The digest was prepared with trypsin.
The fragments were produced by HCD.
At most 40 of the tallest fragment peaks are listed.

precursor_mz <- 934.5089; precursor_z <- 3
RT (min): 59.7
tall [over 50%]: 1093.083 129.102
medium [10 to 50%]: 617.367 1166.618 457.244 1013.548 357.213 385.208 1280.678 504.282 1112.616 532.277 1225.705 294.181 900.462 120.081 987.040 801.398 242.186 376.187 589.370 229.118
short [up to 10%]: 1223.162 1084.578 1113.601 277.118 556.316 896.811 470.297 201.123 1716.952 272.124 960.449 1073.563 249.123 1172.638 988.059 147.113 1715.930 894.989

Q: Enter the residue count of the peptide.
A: 25 residues in total.

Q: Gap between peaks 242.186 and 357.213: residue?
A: The interval measures 115.027 and matches aspartate (D), residue mass 115.027.

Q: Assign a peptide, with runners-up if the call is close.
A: IKDLFPDGSISSSTKLVLVNMVYFK - 99%

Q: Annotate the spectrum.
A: y1 at 147.113; y2 at 294.181; y3 at 457.244; y4 at 556.316; y6 at 801.398; y7 at 900.462; y8 at 1013.548; y9 at 1112.616; y10 at 1225.705; y15 at 1715.930; y18 2+ at 987.040; y20 2+ at 1093.083; y21 2+ at 1166.618; y22 2+ at 1223.162; y23 2+ at 1280.678; y24 3+ at 896.811; b2 at 242.186; b3 at 357.213; b4 at 470.297; b5 at 617.367; b17 2+ at 894.989; y1-H2O at 129.102; y20-NH3 2+ at 1084.578; a5 at 589.370; internal SI at 201.123; internal DL at 229.118; internal DLF at 376.187; internal KDLF at 504.282; imm F at 120.081